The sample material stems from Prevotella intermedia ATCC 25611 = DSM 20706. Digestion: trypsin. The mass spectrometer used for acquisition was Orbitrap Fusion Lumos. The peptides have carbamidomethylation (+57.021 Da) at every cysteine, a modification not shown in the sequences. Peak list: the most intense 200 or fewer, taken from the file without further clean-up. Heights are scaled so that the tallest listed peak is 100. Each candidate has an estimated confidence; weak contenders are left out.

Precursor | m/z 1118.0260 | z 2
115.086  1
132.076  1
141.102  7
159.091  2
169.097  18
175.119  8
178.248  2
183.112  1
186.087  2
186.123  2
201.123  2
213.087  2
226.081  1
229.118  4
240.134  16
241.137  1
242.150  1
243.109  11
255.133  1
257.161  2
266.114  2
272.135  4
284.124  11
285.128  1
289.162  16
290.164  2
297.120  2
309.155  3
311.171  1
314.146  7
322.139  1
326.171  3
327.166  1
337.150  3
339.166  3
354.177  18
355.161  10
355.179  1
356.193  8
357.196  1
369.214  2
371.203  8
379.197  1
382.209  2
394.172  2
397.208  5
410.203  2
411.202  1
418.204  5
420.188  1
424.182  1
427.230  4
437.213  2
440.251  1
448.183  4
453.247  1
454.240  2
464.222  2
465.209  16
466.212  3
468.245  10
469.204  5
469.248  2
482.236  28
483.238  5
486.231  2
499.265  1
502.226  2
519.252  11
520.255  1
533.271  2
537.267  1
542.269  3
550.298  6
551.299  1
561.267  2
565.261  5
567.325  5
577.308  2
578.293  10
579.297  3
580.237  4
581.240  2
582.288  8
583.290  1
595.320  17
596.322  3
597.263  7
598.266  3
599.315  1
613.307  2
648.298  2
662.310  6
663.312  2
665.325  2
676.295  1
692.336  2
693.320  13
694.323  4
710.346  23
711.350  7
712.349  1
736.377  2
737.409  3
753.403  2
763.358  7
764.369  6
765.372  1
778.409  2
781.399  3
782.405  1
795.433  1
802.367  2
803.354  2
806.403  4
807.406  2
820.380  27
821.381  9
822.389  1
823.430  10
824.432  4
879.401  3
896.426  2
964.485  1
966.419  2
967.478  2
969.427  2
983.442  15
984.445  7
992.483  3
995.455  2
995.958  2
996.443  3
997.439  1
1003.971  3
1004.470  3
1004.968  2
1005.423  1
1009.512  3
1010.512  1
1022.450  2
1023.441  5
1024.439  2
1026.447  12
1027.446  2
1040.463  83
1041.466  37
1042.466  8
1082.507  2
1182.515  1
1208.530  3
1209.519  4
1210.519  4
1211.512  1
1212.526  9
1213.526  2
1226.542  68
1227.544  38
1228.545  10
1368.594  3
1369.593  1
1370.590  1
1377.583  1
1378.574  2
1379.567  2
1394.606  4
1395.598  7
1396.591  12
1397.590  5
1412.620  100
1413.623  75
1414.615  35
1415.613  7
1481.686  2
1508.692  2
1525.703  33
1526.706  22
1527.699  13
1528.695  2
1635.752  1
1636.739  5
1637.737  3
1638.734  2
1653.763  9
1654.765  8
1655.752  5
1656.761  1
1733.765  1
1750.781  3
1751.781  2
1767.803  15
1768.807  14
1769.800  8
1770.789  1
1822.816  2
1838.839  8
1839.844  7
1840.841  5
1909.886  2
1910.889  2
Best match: IDPAANQIWWGYGTE(me)TENR - fairly high
Modifications: methylation on E15; Formula: C100H143N27O32; Explained intensity: 83%; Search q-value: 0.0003; Measured neutral mass: 2234.037 Da; Order taken from the database: I1-D2
Annotated peaks: 175.12: y1 | 289.16: y2 | 418.20: y3 | 519.25: y4 | 662.31: y5 | 763.36: y6 | 820.38: y7 | 983.44: y8 | 1040.46: y9 | 1226.54: y10 | 1412.62: y11 | 1525.70: y12 | 1653.76: y13 | 1767.80: y14 | 1838.84: y15 | 1909.89: y16 | 1003.97: y17++ | 229.12: b2 | 326.17: b3 | 397.21: b4 | 468.25: b5 | 582.29: b6 | 710.35: b7 | 823.43: b8 | 1009.51: b9 | 272.14: y2-NH3 | 502.23: y4-NH3 | 802.37: y7-H2O | 803.35: y7-NH3 | 966.42: y8-NH3 | 1022.45: y9-H2O | 1023.44: y9-NH3 | 1208.53: y10-H2O | 1209.52: y10-NH3 | 1394.61: y11-H2O | 1395.60: y11-NH3 | 1508.69: y12-NH3 | 1635.75: y13-H2O | 1636.74: y13-NH3 | 1750.78: y14-NH3 | 995.46: y17-NH3++ | 379.20: b4-H2O | 565.26: b6-NH3 | 692.34: b7-H2O | 693.32: b7-NH3 | 806.40: b8-NH3 | 992.48: b9-NH3 | 201.12: a2 | 369.21: a4 | 440.25: a5 | 795.43: a8 | 141.10: internal-PA-CO | 169.10: internal-PA | 186.09: internal-AN | 213.09: internal-DP | 240.13: internal-PAA | 242.15: internal-QI | 243.11: internal-NQ | 284.12: internal-DPA | 314.15: internal-ANQ | 322.14: internal-YGT | 354.18: internal-PAAN | 355.16: internal-DPAA | 356.19: internal-NQI | 427.23: internal-ANQI | 482.24: internal-PAANQ | 542.27: internal-NQIW | 595.32: internal-PAANQI | 159.09: W immonium | 241.14: internal-PAA isotope | 285.13: internal-DPA isotope | 290.16: y2 isotope | 355.18: internal-PAAN isotope | 357.20: internal-NQI isotope | 469.25: b5 isotope | 483.24: internal-PAANQ isotope | 520.26: y4 isotope | 583.29: b6 isotope | 596.32: internal-PAANQI isotope | 663.31: y5 isotope | 694.32: b7-NH3 isotope | 711.35: b7 isotope | 712.35: b7 2nd isotope | 807.41: b8-NH3 isotope | 821.38: y7 isotope | 822.39: y7 2nd isotope | 824.43: b8 isotope | 984.45: y8 isotope | 995.96: y17-NH3++ isotope | 1004.47: y17++ isotope | 1004.97: y17++ 2nd isotope | 1010.51: b9 isotope | 1024.44: y9-NH3 isotope | 1041.47: y9 isotope | 1042.47: y9 2nd isotope | 1210.52: y10-NH3 isotope | 1211.51: y10-NH3 2nd isotope | 1227.54: y10 isotope | 1228.55: y10 2nd isotope | 1396.59: y11-NH3 isotope | 1397.59: y11-NH3 2nd isotope | 1413.62: y11 isotope | 1414.62: y11 2nd isotope | 1415.61: y11 3rd isotope | 1526.71: y12 isotope | 1527.70: y12 2nd isotope | 1528.70: y12 3rd isotope | 1637.74: y13-NH3 isotope | 1638.73: y13-NH3 2nd isotope | 1654.77: y13 isotope | 1751.78: y14-NH3 isotope | 1768.81: y14 isotope | 1769.80: y14 2nd isotope | 1770.79: y14 3rd isotope | 1839.84: y15 isotope | 1840.84: y15 2nd isotope | 1910.89: y16 isotope